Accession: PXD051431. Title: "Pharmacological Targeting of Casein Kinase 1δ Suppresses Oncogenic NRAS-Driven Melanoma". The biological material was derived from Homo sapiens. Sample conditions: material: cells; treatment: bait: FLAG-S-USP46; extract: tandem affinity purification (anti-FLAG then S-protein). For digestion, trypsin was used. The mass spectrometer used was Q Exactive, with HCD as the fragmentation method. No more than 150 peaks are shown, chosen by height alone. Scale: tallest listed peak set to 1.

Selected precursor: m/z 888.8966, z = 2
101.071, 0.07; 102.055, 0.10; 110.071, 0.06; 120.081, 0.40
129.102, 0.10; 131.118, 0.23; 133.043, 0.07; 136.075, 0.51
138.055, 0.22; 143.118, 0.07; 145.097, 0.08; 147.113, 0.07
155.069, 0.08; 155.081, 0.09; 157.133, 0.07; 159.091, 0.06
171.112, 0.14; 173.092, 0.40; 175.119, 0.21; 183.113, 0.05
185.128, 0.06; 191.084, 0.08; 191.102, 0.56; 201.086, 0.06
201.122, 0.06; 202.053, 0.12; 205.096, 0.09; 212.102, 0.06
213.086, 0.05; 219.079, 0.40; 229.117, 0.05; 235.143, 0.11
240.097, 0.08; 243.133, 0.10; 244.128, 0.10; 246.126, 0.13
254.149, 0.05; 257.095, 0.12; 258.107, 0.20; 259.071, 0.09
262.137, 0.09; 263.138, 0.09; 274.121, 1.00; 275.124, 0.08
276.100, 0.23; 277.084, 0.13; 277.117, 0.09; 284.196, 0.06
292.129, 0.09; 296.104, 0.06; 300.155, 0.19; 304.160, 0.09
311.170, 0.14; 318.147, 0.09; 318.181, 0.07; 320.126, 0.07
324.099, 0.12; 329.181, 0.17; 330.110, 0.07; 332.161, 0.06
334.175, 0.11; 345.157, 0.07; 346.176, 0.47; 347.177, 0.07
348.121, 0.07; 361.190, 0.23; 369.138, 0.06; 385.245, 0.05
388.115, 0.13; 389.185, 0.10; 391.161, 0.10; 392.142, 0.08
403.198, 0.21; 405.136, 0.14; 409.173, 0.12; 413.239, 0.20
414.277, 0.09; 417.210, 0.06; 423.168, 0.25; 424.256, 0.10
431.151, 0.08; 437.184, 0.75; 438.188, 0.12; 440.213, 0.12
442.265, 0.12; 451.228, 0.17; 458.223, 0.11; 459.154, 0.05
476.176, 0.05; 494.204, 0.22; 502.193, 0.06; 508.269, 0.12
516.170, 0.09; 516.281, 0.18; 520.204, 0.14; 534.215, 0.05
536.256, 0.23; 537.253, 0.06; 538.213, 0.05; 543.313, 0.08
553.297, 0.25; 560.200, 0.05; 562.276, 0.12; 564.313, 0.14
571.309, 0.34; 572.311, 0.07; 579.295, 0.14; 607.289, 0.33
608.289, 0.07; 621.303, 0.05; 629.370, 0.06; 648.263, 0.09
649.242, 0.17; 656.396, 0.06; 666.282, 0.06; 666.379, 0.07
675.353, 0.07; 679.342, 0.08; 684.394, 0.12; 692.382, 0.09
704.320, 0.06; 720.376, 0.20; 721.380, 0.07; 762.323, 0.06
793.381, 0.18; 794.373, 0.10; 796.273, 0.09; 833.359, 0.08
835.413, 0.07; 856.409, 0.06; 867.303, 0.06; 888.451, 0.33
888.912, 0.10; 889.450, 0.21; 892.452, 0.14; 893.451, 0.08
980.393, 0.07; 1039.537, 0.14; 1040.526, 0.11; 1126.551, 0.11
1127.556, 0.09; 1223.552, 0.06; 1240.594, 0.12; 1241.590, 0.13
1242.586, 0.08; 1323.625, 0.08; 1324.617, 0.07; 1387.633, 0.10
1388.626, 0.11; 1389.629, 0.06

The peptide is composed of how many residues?
It has 15 residues.

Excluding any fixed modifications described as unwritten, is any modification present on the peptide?
Yes, record carbamidomethylation on C2 and oxidation on M12.

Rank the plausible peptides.
LC[Carbamidomethyl]YVALDFEQEM[Oxidation]ATA
Assignment confidence: confident

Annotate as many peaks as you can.
191.102 → y2
262.137 → y3
409.173 → y4
538.213 → y5
666.282 → y6
274.121 → b2
437.184 → b3
536.256 → b4
607.289 → b5
720.376 → b6
173.092 → y2-18
244.128 → y3-18
391.161 → y4-18
520.204 → y5-18
648.263 → y6-18
649.242 → y6-17
246.126 → a2
579.295 → a5
692.382 → a6
284.196 → int VAL
300.155 → int ALD
320.126 → int M[Oxidation]AT
330.110 → int EM[Oxidation]A-18
334.175 → int YVA
348.121 → int EM[Oxidation]A
392.142 → int DFE
423.168 → int C[Carbamidomethyl]YV
476.176 → int QEM[Oxidation]A
494.204 → int C[Carbamidomethyl]YVA
534.215 → int FEQE
101.071 → imm. Q
102.055 → imm. E
120.081 → imm. F
133.043 → imm. C(cam)
136.075 → imm. Y
275.124 → b2+i
438.188 → b3+i
608.289 → b5+i
721.380 → b6+i

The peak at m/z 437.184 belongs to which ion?
m/z 437.184 corresponds to b3, i.e. the first 3 residues (LCY), charge 1+.

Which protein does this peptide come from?
Actin, cytoplasmic 2 (ACTG1, P63261), residues 216 to 230 (shared; other genes: 2).

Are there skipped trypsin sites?
No, none.